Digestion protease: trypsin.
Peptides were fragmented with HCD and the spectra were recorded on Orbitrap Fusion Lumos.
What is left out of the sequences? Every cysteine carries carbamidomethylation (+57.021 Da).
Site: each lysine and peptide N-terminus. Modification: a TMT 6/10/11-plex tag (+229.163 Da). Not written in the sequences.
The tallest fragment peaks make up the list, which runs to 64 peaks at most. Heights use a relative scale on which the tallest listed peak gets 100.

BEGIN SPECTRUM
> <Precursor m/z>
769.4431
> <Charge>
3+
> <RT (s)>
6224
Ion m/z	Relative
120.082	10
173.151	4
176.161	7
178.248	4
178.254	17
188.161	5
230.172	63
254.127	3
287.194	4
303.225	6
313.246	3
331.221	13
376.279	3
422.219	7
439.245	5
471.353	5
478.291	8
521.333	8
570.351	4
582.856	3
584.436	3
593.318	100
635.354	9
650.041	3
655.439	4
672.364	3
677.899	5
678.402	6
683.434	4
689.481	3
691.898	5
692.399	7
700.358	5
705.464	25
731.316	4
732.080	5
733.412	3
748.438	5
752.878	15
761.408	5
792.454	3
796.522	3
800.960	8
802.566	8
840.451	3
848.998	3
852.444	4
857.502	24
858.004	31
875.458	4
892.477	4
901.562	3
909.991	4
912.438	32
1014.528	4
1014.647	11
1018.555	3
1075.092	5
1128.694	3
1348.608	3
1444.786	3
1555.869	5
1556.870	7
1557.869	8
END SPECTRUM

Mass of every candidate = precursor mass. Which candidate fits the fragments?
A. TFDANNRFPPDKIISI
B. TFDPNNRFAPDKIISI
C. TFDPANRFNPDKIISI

C.

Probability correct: 0.98
Ions assigned:
- 802.566: y5
- 1014.647: y7
- 1128.694: y8
- 857.502: y13 2+
- 331.221: b1
- 478.291: b2
- 593.318: b3
- 761.408: b5
- 875.458: b6
- 752.878: b11 2+
- 848.998: y13-NH3 2+
- 672.364: b4-H2O
- 1014.528: b7-NH3
- 303.225: a1
- 733.412: a5
- 439.245: PANR internal
- 570.351: PDK internal
- 584.436: KII internal
- 683.434: PDKI internal
- 700.358: PANRFN internal
- 796.522: PDKII internal
- 120.082: imm. F
- 230.172: whole tag
- 858.004: y13 2+ 13C